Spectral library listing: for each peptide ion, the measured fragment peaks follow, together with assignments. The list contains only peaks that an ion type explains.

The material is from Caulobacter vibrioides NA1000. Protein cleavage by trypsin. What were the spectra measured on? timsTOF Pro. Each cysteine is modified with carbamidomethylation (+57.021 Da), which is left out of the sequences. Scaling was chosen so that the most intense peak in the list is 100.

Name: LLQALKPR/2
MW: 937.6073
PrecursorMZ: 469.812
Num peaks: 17
199.179 2 a2
227.176 1 b2
255.142 2 y2-NH3
272.172 16 y2
348.213 14 y6-NH3²⁺
355.232 12 b3
400.266 14 y3
426.269 2 b4
496.323 2 y4-NH3
513.351 31 y4
567.361 5 y5-NH3
584.389 76 y5
695.420 32 y6-NH3
712.448 100 y6
808.506 3 y7-NH3
825.532 31 y7
938.615 14 p
Certainty: very strong